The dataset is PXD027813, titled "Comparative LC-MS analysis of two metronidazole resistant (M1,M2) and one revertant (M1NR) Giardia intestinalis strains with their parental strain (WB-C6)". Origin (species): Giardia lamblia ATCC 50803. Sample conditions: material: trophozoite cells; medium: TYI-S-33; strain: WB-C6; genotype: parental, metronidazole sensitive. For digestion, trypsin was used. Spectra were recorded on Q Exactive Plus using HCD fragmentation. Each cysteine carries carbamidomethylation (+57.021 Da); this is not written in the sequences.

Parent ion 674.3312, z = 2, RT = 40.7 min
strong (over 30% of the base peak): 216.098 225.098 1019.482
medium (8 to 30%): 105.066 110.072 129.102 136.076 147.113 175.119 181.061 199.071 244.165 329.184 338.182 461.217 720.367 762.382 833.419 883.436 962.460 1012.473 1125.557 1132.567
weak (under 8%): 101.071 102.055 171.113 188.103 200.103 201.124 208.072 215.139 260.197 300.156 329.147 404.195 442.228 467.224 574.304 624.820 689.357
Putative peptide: SQLGEASTLGCPK
Estimated probability: 0.80
Close rivals: SQLGEASTIGCPK (confidence 0.15)
Neutral mass: 1346.648 Da
Labelled peaks, assuming the first:
  101.071 Imm-Q
  102.055 Imm-E
  129.102 y1-H2O+
  147.113 y1+
  171.113 internal-LG
  188.103 a2+
  199.071 b2-NH3+
  215.139 internal-TL
  216.098 b2+
  244.165 y2+
  300.156 internal-LGE
  329.184 b3+
  338.182 y6++
  404.195 y3+
  461.217 y4+
  574.304 y5+
  762.382 y7+
  833.419 y8+
  962.460 y9+
  1019.482 y10+
  1132.567 y11+